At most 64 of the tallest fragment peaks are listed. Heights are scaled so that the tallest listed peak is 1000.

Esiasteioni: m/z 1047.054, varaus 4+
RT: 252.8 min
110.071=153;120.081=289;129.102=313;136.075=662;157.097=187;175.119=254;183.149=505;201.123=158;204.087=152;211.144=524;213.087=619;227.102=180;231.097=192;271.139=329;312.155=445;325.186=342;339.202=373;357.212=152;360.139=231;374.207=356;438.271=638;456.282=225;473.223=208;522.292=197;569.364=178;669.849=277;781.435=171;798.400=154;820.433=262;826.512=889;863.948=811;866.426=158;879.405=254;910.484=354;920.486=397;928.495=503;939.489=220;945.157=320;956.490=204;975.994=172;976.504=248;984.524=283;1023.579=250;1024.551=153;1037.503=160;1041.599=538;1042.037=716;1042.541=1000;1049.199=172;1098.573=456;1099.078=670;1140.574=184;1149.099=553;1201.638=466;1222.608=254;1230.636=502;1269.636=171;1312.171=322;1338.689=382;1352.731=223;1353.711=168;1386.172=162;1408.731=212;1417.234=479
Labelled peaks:
110.071	imm(H)
129.102	a2+
136.075	imm(Y)
157.097	b2+
175.119	y1+
183.149	int LP-CO
201.123	int LS
211.144	int LP
213.087	int PD
231.097	int TE
312.155	int PDV
339.202	b4-H2O+
357.212	b4+
360.139	int TEE
374.207	int PLY
438.271	b5-H2O+
456.282	b5+
473.223	int ITEE
522.292	int PDVPL
569.364	b6+
669.849	y11++
781.435	b8-H2O+
820.433	y14++
826.512	y7+
863.948	y15++
910.484	b9-H2O+
920.486	y16++
928.495	b9+
945.157	y24+++
975.994	y17-NH3++
976.504	y17-NH3++ isotope
984.524	y17++
1023.579	b10-H2O+
1041.599	b10+
1042.037	y18++
1042.541	precursor-H2O++++
1098.573	y19++
1099.078	y19++ isotope
1140.574	y20-NH3++
1149.099	y20++
1201.638	y10+
1230.636	y21++
1312.171	y22++
1338.689	y11+
1352.731	b13+
1408.731	y24-NH3++
1417.234	y24++
Candidate: GVLSVITEELPDVPLYYTLDQLSSTIHC(+57.02)NTPSLLQLR
Reliability: 99%
Formula: C187H302N46O60S; Monoisotopic mass: 4184.1715 Da; Share of listed intensity explained: 84%; Backbone bonds with an ion: 20 of 36; Protein match: tRNA (guanine(26)-N(2))-dimethyltransferase (TRMT1, Q9NXH9); Protein's organism: Homo sapiens

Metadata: The sample was sourced from Homo sapiens. Sample conditions: material: cell line; strain: OVCA433. The digest was prepared with trypsin. How were the ions fragmented? By HCD.